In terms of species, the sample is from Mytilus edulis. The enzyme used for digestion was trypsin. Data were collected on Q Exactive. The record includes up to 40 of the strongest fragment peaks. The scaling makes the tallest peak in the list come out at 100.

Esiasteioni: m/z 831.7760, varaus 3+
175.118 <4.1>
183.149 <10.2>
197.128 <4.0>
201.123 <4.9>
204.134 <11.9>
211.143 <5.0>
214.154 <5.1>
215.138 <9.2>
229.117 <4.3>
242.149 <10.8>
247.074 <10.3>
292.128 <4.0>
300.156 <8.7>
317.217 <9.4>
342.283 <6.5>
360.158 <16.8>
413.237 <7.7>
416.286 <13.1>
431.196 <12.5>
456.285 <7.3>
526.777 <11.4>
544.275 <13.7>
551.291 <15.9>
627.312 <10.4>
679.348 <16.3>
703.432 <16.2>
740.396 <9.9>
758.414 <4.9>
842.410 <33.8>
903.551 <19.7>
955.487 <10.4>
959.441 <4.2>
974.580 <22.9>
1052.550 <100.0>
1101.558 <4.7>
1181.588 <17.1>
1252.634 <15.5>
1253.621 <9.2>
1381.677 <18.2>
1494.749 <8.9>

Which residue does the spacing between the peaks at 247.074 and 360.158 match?
A difference of 113.084 is observed; it matches leucine or isoleucine (L/I), residue mass 113.084.

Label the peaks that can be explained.
175.118 (y1), 183.149 (int(PL-CO)), 197.128 (int(LT-H2O)), 201.123 (int(DL-CO)), 211.143 (int(PL)), 214.154 (int(LQ-CO)), 215.138 (int(LT)), 229.117 (int(DL)), 242.149 (int(LQ)), 247.074 (b2), 292.128 (int(YQ)), 300.156 (int(DLA)), 360.158 (b3), 413.237 (int(DLAL)), 431.196 (b4), 526.777 (y8++), 544.275 (b5), 551.291 (y4), 679.348 (y5), 740.396 (b7-H2O), 758.414 (b7), 842.410 (y6), 955.487 (y7), 1052.550 (y8), 1181.588 (y9), 1252.634 (y10), 1381.677 (y11), 1494.749 (y12)

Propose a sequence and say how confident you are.
1) MDLALLTLQIEAEPLYQTFQR (0.99)

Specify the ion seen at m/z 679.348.
Assignment for m/z 679.348: y5, i.e. the last 5 residues (QTFQR), charge 1+.

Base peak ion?
m/z 1052.550 is due to y8, that is, the last 8 residues (PLYQTFQR), charge 1+.

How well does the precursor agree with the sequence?
Taking 831.7734 as the calculated m/z, the error equals +3.1 ppm.

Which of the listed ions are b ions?
b2, b3, b4, b5 and b7.